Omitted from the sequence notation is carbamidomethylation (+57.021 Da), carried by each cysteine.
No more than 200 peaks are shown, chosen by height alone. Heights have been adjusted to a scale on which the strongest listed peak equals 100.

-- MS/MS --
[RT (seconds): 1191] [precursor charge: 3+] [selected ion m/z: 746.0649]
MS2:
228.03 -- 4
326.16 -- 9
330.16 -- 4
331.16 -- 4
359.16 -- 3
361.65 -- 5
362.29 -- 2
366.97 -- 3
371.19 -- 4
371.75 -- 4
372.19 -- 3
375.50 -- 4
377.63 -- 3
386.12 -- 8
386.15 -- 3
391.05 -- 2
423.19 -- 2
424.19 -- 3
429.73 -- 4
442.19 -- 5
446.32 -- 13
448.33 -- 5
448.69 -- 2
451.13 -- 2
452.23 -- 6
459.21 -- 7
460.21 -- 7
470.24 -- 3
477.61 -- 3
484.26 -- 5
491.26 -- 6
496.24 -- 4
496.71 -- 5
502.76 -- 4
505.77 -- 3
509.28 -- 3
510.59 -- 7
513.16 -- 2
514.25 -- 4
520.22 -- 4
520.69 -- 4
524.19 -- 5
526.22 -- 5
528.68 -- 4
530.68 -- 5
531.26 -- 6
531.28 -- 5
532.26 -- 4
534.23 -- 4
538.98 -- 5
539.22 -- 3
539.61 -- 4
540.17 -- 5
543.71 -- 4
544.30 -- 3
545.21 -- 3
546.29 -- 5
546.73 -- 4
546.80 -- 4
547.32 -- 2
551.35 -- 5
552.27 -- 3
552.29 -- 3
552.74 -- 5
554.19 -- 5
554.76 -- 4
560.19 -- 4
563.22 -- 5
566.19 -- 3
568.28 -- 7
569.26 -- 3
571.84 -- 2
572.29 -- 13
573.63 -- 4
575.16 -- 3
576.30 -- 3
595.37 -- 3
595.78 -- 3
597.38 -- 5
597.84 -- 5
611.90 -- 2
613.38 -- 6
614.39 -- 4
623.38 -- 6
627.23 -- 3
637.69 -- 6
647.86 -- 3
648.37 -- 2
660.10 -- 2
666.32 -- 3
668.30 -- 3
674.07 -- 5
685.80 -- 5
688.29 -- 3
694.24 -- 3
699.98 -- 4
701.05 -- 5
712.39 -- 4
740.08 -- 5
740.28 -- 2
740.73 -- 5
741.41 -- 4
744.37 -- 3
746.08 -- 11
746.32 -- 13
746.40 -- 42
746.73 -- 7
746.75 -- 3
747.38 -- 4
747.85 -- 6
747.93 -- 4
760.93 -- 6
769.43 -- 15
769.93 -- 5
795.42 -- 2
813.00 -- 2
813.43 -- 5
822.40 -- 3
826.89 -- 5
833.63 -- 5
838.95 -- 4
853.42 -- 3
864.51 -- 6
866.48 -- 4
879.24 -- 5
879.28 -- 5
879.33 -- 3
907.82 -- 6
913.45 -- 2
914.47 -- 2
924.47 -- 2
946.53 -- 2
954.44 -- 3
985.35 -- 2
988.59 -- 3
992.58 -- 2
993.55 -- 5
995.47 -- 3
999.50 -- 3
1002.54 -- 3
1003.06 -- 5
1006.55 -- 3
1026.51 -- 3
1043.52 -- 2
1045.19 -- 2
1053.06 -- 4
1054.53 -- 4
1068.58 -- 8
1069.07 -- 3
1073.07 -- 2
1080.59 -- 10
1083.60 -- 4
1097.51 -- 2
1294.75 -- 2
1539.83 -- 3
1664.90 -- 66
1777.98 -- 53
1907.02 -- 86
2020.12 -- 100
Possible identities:
  TDLEIQLETLSEELAYLKK | 99%
Modified residues: none | Chemical formula: C100H166N22O35 | Monoisotopic mass: 2235.1886 Da | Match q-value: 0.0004 | Protein: Keratin, type I cytoskeletal 27 (KRT27, Q7Z3Y8) | Position in protein: 206-224 | Taxon: Homo sapiens | Order not shown by the fragments: T1-D2, Q6-L7, E13-A15, Y16-K19
Assigned peaks: b3 (330.16), internal EIQ (371.19), b4 (459.21), a5 (544.30), y4 (551.35), b5 (572.29), y11++ (647.86), y12++ (712.39), b7-H2O (795.42), b7 (813.43), y7 (864.51), b8-H2O (924.47), y8 (993.55), b9 (1043.52), y9 (1080.59), y14 (1664.90), y15 (1777.98), y16 (1907.02), y17 (2020.12)

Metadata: Origin (species): Homo sapiens. Digestion was done with trypsin. Spectra from timsTOF Pro, fragmentation method CID.